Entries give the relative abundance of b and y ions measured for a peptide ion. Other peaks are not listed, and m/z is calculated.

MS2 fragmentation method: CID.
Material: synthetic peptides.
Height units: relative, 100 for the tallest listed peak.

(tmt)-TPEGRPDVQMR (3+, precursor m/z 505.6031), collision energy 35
175.119 3 y1
331.218 7 b1
373.187 3 y6^2+
385.722 16 b5^2+
434.218 2 y3
479.748 100 y8^2+
491.761 38 b7^2+
533.286 20 y4
541.296 4 b8^2+
557.313 40 b3
592.796 10 y10^2+
605.325 11 b9^2+
614.335 2 b4
648.313 4 y5
670.845 10 b10^2+
745.366 15 y6

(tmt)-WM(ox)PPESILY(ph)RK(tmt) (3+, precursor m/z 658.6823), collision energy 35
188.642 2 y1^2+
266.692 2 y2^2+
376.276 99 y1
388.207 22 y3^2+
416.250 30 b1
444.749 13 y4^2+
501.291 10 y5^2+
532.377 2 y2
544.807 85 y6^2+
563.285 44 b2
609.328 12 y7^2+
706.381 100 y9^2+
757.390 1 b4
775.406 8 y3
779.899 20 y10^2+
799.886 20 b10^2+
886.433 27 b5
888.491 9 y4
973.465 7 b6
1001.575 2 y5
1086.549 6 b7
1088.607 16 y6
1199.633 2 b8
1314.702 2 y8
1411.755 2 y9

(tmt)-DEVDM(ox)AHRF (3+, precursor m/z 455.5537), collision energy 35
230.127 22 y3^2+
265.645 17 y4^2+
322.187 39 y2
339.163 72 y5^2+
345.197 17 b1
396.677 39 y6^2+
446.211 44 y7^2+
459.246 17 y3
474.240 56 b2
510.732 6 y8^2+
522.237 17 b7^2+
530.283 61 y4
573.308 61 b3
600.287 11 b8^2+
677.319 11 y5
688.335 100 b4
792.346 6 y6
835.370 6 b5
906.408 11 b6